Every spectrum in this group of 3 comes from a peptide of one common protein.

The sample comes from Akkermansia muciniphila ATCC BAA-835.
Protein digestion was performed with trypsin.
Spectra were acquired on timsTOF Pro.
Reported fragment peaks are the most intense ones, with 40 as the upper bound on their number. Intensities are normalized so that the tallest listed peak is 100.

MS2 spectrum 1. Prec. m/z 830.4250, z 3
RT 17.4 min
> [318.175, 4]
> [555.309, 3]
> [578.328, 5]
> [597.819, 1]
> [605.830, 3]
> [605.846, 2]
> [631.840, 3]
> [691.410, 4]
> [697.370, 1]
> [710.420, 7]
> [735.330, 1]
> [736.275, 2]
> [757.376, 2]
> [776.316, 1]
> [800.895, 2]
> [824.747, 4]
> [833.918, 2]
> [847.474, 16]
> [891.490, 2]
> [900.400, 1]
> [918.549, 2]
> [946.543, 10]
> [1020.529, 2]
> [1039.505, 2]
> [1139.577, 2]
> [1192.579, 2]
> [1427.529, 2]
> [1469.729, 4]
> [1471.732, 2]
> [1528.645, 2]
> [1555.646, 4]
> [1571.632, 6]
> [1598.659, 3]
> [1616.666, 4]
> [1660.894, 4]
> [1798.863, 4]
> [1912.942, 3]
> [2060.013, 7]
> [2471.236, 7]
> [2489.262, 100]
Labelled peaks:
y3 +NGK 318.18
y5 +FL 578.33
y6 +L 691.41
y8 +AE 891.49
y9 +E 1020.53
y11 +GD 1192.58
b7 710.42
b8 +H 847.47
b9 +V 946.54
b10++ +Y 555.31
b11++ +T 605.83
b14 +SGD 1469.73
b17 +EAE 1798.86
a9 918.55
prec-NH3+++ 824.75
prec 2489.26
Candidate sequences:
  KGQVTPVHVYTSGDEAELFLNGK | firm, 99%

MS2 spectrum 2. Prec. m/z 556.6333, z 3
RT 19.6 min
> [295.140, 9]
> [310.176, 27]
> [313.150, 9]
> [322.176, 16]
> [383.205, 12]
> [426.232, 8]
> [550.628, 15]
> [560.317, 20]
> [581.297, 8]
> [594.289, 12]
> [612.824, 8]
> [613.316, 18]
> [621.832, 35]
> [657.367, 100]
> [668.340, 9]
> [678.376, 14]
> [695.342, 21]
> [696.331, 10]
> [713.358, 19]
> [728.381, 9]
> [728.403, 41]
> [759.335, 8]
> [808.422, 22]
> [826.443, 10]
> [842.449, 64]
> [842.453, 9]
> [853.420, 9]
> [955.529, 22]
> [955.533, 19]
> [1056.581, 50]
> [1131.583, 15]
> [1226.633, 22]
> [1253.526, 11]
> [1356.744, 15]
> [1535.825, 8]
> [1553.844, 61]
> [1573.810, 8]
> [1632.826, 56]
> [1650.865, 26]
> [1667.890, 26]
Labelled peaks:
y2 +YK 310.18
y4 +HL 560.32
y5 +P 657.37
y6 +A 728.40
y7 +N 842.45
y8 +L 955.53
y9 +T 1056.58
y10++ +W 621.83
y11++ +L 678.38
y13 +PT 1553.84
b3 +NPT 313.15
b4 +L 426.23
b6 +WT 713.36
b7 +L 826.44
y10-H2O++ 612.82
y10-NH3++ 613.32
y13-H2O 1535.83
b3-H2O 295.14
b6-H2O 695.34
b6-NH3 696.33
prec-H2O+++ 550.63
prec 1667.89
Candidate sequences:
  NPTLWTLNAPHLYK | firm, 99%

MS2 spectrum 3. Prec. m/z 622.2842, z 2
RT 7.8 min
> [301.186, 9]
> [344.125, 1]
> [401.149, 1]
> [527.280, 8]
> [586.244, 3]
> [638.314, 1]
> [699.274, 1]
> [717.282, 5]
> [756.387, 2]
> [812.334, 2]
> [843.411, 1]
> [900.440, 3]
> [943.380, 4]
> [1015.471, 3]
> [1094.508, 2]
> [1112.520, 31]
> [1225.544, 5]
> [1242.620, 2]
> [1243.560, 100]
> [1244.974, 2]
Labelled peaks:
y3 +PGK 301.19
y5 +PE 527.28
y7 +TQ 756.39
y8 +S 843.41
y9 +G 900.44
y10 +D 1015.47
y11 +P 1112.52
b3 +MPD 344.13
b4 +G 401.15
b7 +STQ 717.28
b9 +PE 943.38
y6-NH3 638.31
y11-H2O 1094.51
b7-H2O 699.27
prec 1243.56
internal PDGSTQ 586.24
Candidate sequences:
  MPDGSTQPEPGK | firm, 99%

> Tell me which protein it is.
Glycoside hydrolase family 2 sugar binding (Amuc_0290, B2UMS6).

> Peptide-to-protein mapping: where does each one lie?
MPDGSTQPEPGK (45-56), NPTLWTLNAPHLYK (413-426), KGQVTPVHVYTSGDEAELFLNGK (797-819).

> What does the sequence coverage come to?
covered=49; length=986 residues; coverage=5%